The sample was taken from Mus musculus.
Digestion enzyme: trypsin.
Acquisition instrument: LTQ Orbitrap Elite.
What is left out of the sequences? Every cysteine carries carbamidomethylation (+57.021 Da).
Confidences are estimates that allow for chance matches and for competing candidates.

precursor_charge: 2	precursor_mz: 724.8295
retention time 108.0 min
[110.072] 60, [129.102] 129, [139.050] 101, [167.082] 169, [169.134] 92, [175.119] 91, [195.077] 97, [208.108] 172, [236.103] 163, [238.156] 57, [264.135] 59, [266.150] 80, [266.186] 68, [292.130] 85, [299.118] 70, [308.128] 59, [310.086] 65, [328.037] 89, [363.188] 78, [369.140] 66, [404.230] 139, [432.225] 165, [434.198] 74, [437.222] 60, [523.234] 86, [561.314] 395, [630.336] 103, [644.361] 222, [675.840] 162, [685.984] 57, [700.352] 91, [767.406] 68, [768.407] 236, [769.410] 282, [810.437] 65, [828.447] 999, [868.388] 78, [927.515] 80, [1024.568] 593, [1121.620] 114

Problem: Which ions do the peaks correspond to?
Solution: 363.19 = y3 +SEK; 644.36 = y6 +PLA; 828.45 = y8 +PS; 927.52 = y9 +V; 1024.57 = y10 +P; 1121.62 = y11 +P; 561.31 = y11 2+; 328.04 = b2 +CS[Phospho]; 129.10 = y1-H2O; 810.44 = y8-H2O; 523.23 = b5-H3PO4; 675.84 = parent-H3PO4 2+

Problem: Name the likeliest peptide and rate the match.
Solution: CS[Phospho]PPVPSPLASEK
How sure: 0.99

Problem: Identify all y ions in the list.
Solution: y3, y6, y8, y9, y10 and y11.